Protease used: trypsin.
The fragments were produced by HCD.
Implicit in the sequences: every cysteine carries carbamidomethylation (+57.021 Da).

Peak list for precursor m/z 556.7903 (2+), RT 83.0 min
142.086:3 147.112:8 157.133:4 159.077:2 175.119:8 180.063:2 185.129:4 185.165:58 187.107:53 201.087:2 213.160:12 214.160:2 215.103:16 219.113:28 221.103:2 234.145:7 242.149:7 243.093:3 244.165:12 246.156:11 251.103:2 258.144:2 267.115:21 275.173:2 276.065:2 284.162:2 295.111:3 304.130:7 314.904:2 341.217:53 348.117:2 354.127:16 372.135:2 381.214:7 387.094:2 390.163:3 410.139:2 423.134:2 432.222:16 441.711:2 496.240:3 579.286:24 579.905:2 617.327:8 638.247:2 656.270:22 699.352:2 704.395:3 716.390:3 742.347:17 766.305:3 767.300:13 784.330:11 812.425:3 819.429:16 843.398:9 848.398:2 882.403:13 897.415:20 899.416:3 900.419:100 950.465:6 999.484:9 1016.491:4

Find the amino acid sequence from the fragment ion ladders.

At charge 2+, a precursor m/z of 556.7903 gives a neutral mass of 1111.566 Da.

The y ladder begins at 19.018 (water plus a proton) and is read from the C-terminus:
y1 175.119: +156.101 = R
y2 246.156: +71.037 = A
y ion 432.222: +186.066 = a gap that fits W, or A + D, or E + G (order open)
y ion 579.286: +147.064 = F
y ion 742.347: +163.061 = Y
y ion 843.398: +101.051 = T
y ion 900.419: +57.021 = G
y ion 999.484: +99.065 = V
Step from the final y ion to the whole peptide (MH+): 113.09 = L/I

From these steps alone: LVGTYF(186.066 Da)AR. L is written for L/I.

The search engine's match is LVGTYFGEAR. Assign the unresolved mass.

186.066 = GE (calculated 186.064)
Calculated mass 1111.566 Da; observed 1111.566 Da.

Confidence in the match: 0.99
Peak labels:
900.42	y8
185.17	a2
579.29	y5
742.35	y6
432.22	y4
882.40	y8-H2O
213.16	b2
246.16	y2
999.48	y9
843.40	y7
175.12	y1
441.71	y8-H2O^2
201.09	int EA
258.14	int VGT
159.08	int GT
Looks chimeric with: DVLQCDFSK, 2+, precursor 556.26. Ions: y1 147.11, b2 215.10, y2 234.15, y3 381.21, y4 496.24, y5 656.27, y6 784.33, y7 897.42